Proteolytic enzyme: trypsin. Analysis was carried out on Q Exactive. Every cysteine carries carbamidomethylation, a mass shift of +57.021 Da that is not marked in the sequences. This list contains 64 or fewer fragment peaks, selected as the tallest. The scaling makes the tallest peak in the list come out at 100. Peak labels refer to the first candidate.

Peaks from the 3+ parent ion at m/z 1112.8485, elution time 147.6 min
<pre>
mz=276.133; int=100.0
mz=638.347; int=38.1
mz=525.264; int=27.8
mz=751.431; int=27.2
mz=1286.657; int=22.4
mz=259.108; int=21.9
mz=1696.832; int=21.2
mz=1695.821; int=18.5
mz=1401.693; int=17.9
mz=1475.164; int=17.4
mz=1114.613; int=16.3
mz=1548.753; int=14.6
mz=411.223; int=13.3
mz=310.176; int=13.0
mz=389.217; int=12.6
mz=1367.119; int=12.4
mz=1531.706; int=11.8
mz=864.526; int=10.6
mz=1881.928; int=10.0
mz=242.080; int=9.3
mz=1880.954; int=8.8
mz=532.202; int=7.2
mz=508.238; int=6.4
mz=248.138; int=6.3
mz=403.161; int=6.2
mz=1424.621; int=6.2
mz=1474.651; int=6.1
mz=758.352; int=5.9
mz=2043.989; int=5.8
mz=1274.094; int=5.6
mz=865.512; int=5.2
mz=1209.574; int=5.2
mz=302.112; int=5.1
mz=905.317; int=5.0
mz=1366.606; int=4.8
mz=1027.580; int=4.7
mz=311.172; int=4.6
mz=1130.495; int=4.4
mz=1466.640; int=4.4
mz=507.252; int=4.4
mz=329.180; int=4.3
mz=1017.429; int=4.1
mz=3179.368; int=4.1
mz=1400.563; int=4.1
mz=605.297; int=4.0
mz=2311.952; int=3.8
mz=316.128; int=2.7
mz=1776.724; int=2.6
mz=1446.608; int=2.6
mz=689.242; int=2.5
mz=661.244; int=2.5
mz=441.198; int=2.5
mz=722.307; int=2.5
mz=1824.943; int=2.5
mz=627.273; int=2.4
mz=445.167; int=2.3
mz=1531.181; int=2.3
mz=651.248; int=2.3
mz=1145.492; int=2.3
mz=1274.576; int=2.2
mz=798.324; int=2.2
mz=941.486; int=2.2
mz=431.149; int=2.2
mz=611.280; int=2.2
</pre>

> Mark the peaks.
248.138 -> a2, 259.108 -> b2-17, 276.133 -> b2, 302.112 -> internal-DW, 310.176 -> y2, 311.172 -> internal-LNT-18, 316.128 -> internal-WE, 329.180 -> internal-LNT, 389.217 -> b3, 403.161 -> internal-TDW, 411.223 -> y3, 445.167 -> internal-WEE, 507.252 -> y4-18, 508.238 -> y4-17, 525.264 -> y4, 532.202 -> internal-TDWE, 605.297 -> b5, 638.347 -> y5, 751.431 -> y6, 864.526 -> y7, 1017.429 -> b16-17(2+), 1027.580 -> y8, 1114.613 -> y9, 1286.657 -> y11, 1366.606 -> y22(2+), 1367.119 -> y22(2+) isotope, 1401.693 -> y12, 1474.651 -> y24(2+), 1475.164 -> y24(2+) isotope, 1531.181 -> y25(2+), 1531.706 -> y13-17, 1548.753 -> y13, 1695.821 -> y14, 1696.832 -> y14 isotope, 1880.954 -> y16, 2043.989 -> y17

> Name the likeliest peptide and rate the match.
  FQITDWEEEDYGKFFDGDSYIILNTYK (0.99)

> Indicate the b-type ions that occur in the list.
b2, b3 and b5.

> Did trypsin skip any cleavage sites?
Count: 1. Location: after K13.

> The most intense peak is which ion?
That's b2 at m/z 276.133, in other words the first 2 residues (FQ), charge 1+.